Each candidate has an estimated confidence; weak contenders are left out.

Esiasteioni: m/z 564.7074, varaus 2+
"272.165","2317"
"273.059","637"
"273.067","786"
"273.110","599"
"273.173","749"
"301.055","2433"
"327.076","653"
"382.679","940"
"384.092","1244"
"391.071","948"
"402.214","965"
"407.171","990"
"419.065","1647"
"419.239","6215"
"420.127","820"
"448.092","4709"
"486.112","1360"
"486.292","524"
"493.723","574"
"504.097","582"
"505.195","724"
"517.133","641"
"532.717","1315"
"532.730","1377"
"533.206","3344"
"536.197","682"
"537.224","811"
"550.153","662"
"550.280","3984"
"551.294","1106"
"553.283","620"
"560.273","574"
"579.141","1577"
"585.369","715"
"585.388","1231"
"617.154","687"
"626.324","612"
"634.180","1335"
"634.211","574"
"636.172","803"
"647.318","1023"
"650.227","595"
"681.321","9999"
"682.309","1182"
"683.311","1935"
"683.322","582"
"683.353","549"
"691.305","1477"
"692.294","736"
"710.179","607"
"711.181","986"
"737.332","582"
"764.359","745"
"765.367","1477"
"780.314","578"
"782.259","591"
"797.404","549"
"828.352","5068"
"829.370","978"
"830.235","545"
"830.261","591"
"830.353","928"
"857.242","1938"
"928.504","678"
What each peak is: y3 = 419.24; y4 = 550.28; y5 = 681.32; y6 = 828.35; y7^2 = 536.20; b2 = 301.06; b3 = 448.09; b4 = 579.14; b5 = 710.18; b6 = 857.24; y3-NH3 = 402.21; y6-CH4SO = 764.36; b3-CH4SO = 384.09; a2 = 273.07; internal Y[Phospho]M[Oxidation] = 391.07
Proposed peptide: GY[Phospho]M[Oxidation]MMFPR
Estimated probability: 99%
Other contenders: -
Mods: phosphorylation on Y2 and oxidation on M3
Theoretical neutral mass: 1127.4003 Da
Bonds covered: 6 of 7

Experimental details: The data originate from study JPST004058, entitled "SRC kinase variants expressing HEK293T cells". In terms of species, the sample is from Homo sapiens. The sample: strain: HEK293T; material: cell lysate; extract: TiO2 phosphopeptide enrichment; genotype: GFP only (control). The sample was digested using trypsin.